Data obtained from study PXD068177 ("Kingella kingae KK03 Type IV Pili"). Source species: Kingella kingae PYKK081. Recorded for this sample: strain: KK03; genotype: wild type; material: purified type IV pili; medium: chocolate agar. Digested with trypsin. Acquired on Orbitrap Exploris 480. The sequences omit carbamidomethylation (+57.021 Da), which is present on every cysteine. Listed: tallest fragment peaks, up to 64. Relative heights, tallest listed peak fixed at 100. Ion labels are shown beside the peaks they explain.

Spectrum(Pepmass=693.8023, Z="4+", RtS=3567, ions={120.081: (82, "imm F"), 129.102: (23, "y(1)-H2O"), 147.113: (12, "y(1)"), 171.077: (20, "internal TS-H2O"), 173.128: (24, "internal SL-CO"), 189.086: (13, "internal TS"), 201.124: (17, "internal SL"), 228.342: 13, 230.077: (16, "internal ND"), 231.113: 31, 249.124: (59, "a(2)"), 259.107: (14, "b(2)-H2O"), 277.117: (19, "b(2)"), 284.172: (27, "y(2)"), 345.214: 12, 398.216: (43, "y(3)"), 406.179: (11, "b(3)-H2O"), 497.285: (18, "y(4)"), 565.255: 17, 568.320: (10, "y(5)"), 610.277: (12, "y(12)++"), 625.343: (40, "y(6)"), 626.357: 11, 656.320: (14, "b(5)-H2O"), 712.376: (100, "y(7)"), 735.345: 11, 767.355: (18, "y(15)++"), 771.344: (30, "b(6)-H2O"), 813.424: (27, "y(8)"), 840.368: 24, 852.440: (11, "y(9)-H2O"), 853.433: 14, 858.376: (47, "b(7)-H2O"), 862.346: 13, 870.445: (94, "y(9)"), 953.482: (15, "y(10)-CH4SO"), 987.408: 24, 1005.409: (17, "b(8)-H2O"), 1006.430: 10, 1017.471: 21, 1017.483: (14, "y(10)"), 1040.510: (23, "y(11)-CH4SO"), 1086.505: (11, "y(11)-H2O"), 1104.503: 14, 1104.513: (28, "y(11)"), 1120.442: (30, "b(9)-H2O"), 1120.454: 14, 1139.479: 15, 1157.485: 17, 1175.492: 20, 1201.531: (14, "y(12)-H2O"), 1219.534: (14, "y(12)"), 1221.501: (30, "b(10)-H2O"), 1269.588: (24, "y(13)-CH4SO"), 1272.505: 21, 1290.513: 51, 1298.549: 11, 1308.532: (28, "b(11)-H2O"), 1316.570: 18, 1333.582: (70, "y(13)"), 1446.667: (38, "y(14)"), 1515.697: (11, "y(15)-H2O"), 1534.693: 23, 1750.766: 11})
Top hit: EFFLHDSM[Oxidation]DTSLNDSM[Oxidation]GTSGAVNHK
P(correct): 99%
Competing matches: nothing close
Mods: oxidation on M8 and oxidation on M16
Formula: C115H174N32O44S2
Monoisotopic mass: 2771.1803 Da
Mass error: -0.1 ppm
Intensity explained: 74%
Backbone bonds with an ion: 16 of 24
Organism: Kingella kingae
Order not fixed by the main ion series: E1-F2, F3-T10